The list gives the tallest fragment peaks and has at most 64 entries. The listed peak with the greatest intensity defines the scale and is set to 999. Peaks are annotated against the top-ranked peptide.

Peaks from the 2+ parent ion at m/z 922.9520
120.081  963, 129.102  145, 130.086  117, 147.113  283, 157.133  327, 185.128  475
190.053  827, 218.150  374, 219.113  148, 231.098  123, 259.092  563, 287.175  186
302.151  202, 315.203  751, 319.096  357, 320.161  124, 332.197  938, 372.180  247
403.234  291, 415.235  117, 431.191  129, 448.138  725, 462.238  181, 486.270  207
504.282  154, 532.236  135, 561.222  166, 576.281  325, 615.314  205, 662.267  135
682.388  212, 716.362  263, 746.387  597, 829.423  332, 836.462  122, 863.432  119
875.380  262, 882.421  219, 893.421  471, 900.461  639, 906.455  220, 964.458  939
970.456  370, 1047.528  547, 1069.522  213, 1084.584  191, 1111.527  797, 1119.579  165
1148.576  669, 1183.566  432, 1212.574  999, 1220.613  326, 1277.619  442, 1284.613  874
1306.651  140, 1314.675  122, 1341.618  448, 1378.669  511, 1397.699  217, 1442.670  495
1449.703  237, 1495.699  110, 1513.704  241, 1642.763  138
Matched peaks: F immonium = 120.081, y1-18 = 129.102, y1-17 = 130.086, y1 = 147.113, a2 = 157.133, b2 = 185.128, y2 = 218.150, int(FA) = 219.113, int(TE) = 231.098, int(FAT-18) = 302.151, y3 = 315.203, int(FAT) = 320.161, b3 = 332.197, b4 = 403.234, y4 = 462.238, b5-18 = 486.270, b5 = 504.282, y5 = 576.281, b6-18 = 615.314, y7-64 = 682.388, b7-18 = 716.362, y7 = 746.387, y8-64 = 829.423, b8-18 = 863.432, y8 = 893.421, y9-64 = 900.461, y9 = 964.458, y10-64 = 1047.528, y10 = 1111.527, y11-64 = 1148.576, y11 = 1212.574, y12-64 = 1277.619, y12 = 1341.618, y13-64 = 1378.669, y13 = 1442.670, y14-64 = 1449.703, y14-18 = 1495.699, y14 = 1513.704, y15-18 = 1642.763
Candidates, best first:
1. ALFATETFAM(ox)GLNM(ox)PAK (99%)
Formula: C82H129N19O25S2
Bond coverage: 14 of 16
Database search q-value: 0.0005

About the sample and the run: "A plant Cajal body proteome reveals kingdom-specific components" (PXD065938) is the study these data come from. The sample was prepared from Nicotiana benthamiana. Digestion was done with trypsin. Fragment m/z values are singly charged equivalents where a charge could be assigned, and as recorded otherwise.